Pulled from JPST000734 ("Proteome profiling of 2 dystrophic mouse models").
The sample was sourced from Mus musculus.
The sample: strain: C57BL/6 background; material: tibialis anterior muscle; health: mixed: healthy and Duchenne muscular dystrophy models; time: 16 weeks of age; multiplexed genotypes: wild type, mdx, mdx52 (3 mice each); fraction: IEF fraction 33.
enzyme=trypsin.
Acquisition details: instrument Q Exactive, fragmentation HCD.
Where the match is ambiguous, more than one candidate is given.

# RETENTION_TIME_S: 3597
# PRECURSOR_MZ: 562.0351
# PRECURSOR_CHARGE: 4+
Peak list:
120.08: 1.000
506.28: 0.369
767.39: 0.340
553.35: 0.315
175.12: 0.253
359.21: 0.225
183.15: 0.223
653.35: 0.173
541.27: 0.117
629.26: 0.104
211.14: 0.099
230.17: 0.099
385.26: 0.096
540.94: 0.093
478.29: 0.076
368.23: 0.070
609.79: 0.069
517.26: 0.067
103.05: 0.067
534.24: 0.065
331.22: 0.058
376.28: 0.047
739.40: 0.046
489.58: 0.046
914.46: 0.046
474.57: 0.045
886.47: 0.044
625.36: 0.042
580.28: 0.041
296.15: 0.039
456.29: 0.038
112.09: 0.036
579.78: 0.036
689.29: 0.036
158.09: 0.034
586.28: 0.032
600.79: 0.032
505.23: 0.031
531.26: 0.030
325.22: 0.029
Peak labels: 175.12: y1 | 385.26: y3 | 456.29: y4 | 553.35: y5 | 609.79: y11^2+ | 359.21: b1 | 506.28: b2 | 653.35: b3 | 767.39: b4 | 914.46: b5 | 158.09: y1-NH3 | 368.23: y3-NH3 | 689.29: y6-NH3 | 600.79: y11-H2O^2+ | 331.22: a1 | 478.29: a2 | 625.36: a3 | 739.40: a4 | 886.47: a5 | 183.15: int(LP-CO) | 211.14: int(LP) | 112.09: Imm-R-NH3 | 120.08: Imm-F | 230.17: tag ion
Best candidate: [TMT6plex]-EFFNFLPLSSQDPAPIR, carrying a calcium ion in place of two protons (+37.947 Da) at an undetermined site
Estimated probability: 90%
Close rivals: none